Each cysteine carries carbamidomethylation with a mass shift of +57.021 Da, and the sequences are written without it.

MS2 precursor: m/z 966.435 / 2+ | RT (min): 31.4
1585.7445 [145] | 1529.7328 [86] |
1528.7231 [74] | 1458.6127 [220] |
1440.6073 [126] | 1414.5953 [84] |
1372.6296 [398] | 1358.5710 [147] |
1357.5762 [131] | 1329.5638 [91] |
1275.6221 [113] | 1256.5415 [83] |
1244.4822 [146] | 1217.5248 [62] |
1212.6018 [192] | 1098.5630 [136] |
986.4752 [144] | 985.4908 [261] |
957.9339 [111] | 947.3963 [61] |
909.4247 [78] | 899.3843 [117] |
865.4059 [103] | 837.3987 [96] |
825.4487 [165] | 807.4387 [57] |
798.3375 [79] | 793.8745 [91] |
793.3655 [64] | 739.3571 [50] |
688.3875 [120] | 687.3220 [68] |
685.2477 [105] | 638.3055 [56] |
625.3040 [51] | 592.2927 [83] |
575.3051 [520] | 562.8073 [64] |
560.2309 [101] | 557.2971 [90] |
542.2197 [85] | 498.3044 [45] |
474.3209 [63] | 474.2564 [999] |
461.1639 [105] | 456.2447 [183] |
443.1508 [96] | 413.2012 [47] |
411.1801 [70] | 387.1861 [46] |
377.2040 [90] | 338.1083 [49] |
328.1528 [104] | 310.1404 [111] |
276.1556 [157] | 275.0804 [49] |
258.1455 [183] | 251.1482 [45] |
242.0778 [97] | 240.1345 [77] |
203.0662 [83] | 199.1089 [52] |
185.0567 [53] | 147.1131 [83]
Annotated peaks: 147.11 [y_1], 185.06 [b_2-H2O], 199.11 [internal-TP], 203.07 [b_2], 242.08 [b_3-H2O], 251.15 [internal-HI], 258.15 [y_2-H2O], 275.08 [internal-CN], 276.16 [y_2], 310.14 [internal-PTE-H2O], 328.15 [internal-PTE], 377.20 [y_3], 411.18 [internal-LCH], 443.15 [b_6-H2O], 456.24 [y_4-H2O], 461.16 [b_6], 474.26 [y_4], 542.22 [b_7-H2O], 557.30 [y_5-H2O], 560.23 [b_7], 575.31 [y_5], 688.39 [y_6], 807.44 [y_7-H2O], 825.45 [y_7], 865.41 [y_16++], 947.40 [b_10], 1098.56 [y_9], 1212.60 [y_10], 1244.48 [b_12], 1329.56 [a_13], 1357.58 [b_13], 1358.57 [b_13 iso1], 1372.63 [y_11], 1440.61 [b_14-H2O], 1458.61 [b_14], 1528.72 [y_13], 1529.73 [y_13 iso1], 1585.74 [y_14]
Best match: DSGSGGVCNLCHITPTEK
Chance of being right: 0.99
Molecular formula: C77H126N24O30S2
Theoretical neutral mass: 1930.8513 Da
Intensity explained: 72%
Cleavages seen: 15 of 17
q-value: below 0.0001

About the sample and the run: Apparently 1 µg total protein injected on a Q Exactive with a 12 cm column at room temperature; acetic acid may have been used in extraction. The digestion used trypsin. Fragment ions were generated by HCD.